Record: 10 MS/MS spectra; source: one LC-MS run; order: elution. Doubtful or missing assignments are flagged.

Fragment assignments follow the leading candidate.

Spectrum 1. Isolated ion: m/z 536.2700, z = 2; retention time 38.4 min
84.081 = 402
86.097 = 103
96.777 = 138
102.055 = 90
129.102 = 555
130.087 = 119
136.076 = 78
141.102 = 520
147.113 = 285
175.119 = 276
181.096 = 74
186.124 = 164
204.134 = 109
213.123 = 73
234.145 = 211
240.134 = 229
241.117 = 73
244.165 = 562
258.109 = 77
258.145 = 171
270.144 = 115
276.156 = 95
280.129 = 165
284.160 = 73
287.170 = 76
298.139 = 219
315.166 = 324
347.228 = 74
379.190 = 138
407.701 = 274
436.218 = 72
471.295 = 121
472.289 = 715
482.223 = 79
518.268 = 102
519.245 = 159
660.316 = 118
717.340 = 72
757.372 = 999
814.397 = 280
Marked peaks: 84.081: imm K-NH3; 102.055: imm E; 129.102: y1-H2O+; 130.087: y1-NH3+; 147.113: y1+; 258.145: y2-H2O+; 276.156: y2+; 287.170: a2+; 298.139: b2-NH3+; 315.166: b2+; 379.190: y7++; 482.223: internal PPASE; 660.316: y6+; 757.372: y7+
Assignment: K(+57.02)EPPASEEK (40%); alternatively (+57.02)-KEPPASEEK (25%); alternatively KE(+57.02)PPASEEK (10%); alternatively another sequence or form (25%)

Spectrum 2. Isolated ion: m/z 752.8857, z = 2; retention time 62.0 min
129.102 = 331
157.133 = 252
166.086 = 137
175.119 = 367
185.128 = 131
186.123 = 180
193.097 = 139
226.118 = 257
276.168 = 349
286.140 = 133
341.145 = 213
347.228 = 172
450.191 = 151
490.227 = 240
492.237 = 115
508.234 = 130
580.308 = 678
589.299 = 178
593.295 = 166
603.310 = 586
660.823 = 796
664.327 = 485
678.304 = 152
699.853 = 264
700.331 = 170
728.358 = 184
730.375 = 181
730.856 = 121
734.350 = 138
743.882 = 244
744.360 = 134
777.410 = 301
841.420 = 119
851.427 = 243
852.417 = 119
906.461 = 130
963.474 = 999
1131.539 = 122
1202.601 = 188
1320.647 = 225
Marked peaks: 157.133: a2+; 175.119: y1+; 185.128: b2+; 276.168: y2+; 286.140: internal IDG; 492.237: y4+; 593.295: y5+; 603.310: y11++; 660.823: y12++; 664.327: y6+; 728.358: b7+; 743.882: parent-H2O++; 777.410: y7+; 906.461: y8+; 963.474: y9+; 1320.647: y12+
Assignment: AIDGK(+57.02)GEIATSETR (70%); alternatively another sequence or form (30%)

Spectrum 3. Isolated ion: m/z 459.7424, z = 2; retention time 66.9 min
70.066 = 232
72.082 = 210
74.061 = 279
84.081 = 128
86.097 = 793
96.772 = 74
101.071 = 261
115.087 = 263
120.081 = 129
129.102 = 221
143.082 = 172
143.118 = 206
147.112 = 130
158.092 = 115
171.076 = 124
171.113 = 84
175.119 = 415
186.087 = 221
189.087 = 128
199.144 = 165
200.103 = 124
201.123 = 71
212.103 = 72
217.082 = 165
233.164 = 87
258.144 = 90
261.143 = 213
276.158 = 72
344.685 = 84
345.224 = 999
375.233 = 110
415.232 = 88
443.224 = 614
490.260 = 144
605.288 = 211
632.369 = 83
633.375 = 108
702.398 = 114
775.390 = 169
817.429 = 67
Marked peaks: 74.061: a1+; 84.081: imm K-NH3; 86.097: imm L/I; 129.102: y1-H2O+; 147.112: y1+; 189.087: a2+; 217.082: b2+; 258.144: y2-H2O+; 276.158: y2+; 702.398: y6+; 817.429: y7+
Assignment: TDEALIEK (70%); alternatively another sequence or form (30%)

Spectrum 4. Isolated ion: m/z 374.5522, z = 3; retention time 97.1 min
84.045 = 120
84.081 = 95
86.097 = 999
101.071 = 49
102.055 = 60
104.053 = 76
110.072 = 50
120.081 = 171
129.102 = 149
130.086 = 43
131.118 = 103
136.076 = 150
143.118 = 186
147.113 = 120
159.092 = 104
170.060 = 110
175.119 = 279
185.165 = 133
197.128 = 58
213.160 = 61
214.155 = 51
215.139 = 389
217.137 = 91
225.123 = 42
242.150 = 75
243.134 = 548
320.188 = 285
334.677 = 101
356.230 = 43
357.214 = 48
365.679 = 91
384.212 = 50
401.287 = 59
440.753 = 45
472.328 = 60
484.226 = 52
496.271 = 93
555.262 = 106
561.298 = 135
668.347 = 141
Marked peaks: 84.045: imm Q-NH3; 86.097: imm L/I; 101.071: imm Q; 110.072: imm H; 175.119: y1+; 214.155: a2+; 225.123: b2-NH3+; 242.150: b2+; 334.677: y5++; 384.212: y6++; 440.753: y7++; 484.226: y3+; 496.271: y8-NH3++; 555.262: y4+; 668.347: y5+
Assignment: LQLVLAH(+57.02)DR (60%); alternatively LQLVLAHD(+57.02)R (15%); alternatively another sequence or form (25%)

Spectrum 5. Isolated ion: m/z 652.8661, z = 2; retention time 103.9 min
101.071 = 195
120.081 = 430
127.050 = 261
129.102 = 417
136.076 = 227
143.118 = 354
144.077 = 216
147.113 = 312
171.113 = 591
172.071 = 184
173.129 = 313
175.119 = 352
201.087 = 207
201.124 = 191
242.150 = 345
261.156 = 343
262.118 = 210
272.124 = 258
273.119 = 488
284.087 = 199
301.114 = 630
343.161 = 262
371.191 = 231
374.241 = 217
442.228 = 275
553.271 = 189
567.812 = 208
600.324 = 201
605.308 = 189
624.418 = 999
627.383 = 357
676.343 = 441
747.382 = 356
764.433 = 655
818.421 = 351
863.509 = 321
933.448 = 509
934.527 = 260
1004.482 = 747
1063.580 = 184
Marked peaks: 129.102: y1-H2O+; 143.118: a2+; 147.113: y1+; 171.113: b2+; 242.150: b3+; 272.124: internal AAE; 343.161: internal AAEA; 371.191: b4+; 442.228: b5+; 567.812: y10++; 764.433: y6+; 1063.580: y9+
Assignment: VAAEAVLSM(+57.02)TKK (45%); alternatively VAAEAVLSMTK(+57.02)K (30%); alternatively another sequence or form (25%)

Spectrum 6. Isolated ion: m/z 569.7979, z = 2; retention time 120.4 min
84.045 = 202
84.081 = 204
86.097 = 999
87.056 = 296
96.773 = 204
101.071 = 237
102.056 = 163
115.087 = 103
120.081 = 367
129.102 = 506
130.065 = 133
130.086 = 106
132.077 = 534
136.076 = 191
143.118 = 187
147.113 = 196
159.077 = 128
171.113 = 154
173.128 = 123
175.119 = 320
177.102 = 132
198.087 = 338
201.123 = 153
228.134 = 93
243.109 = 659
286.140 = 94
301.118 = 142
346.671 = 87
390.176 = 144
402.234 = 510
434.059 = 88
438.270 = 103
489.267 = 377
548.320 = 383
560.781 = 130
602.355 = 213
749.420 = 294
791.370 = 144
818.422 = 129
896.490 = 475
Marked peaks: 84.045: imm Q-NH3; 84.081: imm K-NH3; 86.097: imm L/I; 87.056: a1+; 101.071: imm Q; 120.081: imm F; 129.102: y1-H2O+; 130.086: y1-NH3+; 147.113: y1+; 159.077: internal GT; 173.128: internal IS-CO; 201.123: internal IS; 243.109: b2+; 390.176: b3+; 402.234: y4+; 489.267: y5+; 602.355: y6+; 749.420: y7+; 896.490: y8+
Assignment: (+57.02)-GQFFISPGTK (70%); alternatively another sequence or form (30%)

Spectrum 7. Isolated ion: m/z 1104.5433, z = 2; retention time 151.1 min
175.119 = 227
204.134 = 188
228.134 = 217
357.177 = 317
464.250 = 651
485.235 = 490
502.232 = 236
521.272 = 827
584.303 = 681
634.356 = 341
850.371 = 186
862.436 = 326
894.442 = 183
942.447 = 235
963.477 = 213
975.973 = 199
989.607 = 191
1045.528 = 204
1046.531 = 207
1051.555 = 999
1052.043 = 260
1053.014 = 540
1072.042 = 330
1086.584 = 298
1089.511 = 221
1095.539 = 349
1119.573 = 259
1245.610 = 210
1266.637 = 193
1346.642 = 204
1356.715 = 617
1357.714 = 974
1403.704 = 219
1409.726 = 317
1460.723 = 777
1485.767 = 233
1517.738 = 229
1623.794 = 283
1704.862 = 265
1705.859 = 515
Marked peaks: 204.134: y2+; 862.436: y8+; 894.442: y18++; 942.447: b9+; 963.477: y9+; 975.973: y19++; 1045.528: y10-NH3+; 1046.531: y10-NH3+ iso1; 1089.511: b10+; 1095.539: parent-H2O++; 1119.573: y11+; 1245.610: b12+; 1266.637: y12+; 1346.642: b13+; 1403.704: y13+
Assignment: (+57.02)-ISYGGAQAHFGVTPDLTTMGK (30%); alternatively another sequence or form (70%)

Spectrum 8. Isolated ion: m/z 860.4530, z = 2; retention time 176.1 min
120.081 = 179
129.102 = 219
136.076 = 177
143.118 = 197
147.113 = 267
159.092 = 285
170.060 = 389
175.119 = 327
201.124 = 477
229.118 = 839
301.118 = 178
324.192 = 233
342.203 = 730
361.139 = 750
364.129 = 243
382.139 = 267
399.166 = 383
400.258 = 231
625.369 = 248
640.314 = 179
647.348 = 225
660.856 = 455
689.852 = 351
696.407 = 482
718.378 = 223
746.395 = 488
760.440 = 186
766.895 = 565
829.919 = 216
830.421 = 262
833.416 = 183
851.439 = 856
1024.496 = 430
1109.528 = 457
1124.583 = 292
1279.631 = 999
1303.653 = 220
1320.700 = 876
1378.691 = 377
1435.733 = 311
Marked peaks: 120.081: imm F; 129.102: y1-H2O+; 147.113: y1+; 201.124: a2+; 229.118: b2+; 324.192: b3-H2O+; 342.203: b3+; 400.258: y4+; 625.369: y6+; 640.314: y12++; 689.852: y13++; 696.407: y7+; 746.395: y14++; 833.416: y8+; 851.439: parent-H2O++; 1024.496: b9+; 1109.528: y10+; 1279.631: y12+; 1378.691: y13+
Assignment: EVLVGIEFDAPQGPVK and a sodium ion in place of a proton (+21.982 Da), position not fixed by the fragments (90%)

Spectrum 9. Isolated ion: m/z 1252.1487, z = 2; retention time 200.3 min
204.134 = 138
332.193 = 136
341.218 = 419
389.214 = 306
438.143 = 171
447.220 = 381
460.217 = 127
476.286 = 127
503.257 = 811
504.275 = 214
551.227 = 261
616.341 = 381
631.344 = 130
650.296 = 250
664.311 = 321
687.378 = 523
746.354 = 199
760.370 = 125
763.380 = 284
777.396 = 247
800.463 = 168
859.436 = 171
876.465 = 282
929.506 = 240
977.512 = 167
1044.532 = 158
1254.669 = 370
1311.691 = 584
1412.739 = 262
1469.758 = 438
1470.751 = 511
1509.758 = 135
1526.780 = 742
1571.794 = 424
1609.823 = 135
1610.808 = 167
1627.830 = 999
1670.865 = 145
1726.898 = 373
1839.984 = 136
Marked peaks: none made
Assignment: no peptide assigned

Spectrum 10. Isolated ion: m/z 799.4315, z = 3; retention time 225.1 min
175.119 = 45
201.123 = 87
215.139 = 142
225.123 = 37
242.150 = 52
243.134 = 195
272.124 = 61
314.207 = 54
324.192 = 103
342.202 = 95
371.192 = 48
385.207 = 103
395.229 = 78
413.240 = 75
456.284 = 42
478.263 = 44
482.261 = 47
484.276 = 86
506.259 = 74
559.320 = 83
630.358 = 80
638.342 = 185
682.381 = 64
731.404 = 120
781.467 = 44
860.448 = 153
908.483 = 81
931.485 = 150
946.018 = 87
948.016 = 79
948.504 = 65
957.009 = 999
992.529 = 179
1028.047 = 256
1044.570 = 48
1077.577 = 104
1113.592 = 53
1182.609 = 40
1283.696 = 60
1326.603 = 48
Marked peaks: none made
Assignment: no reliable match

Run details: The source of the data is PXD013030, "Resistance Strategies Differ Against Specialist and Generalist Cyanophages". Recorded for this sample: organism: Synechococcus; treatment: cyanophage infection. The digestion used trypsin. Fragmentation: HCD; instrument: Q Exactive.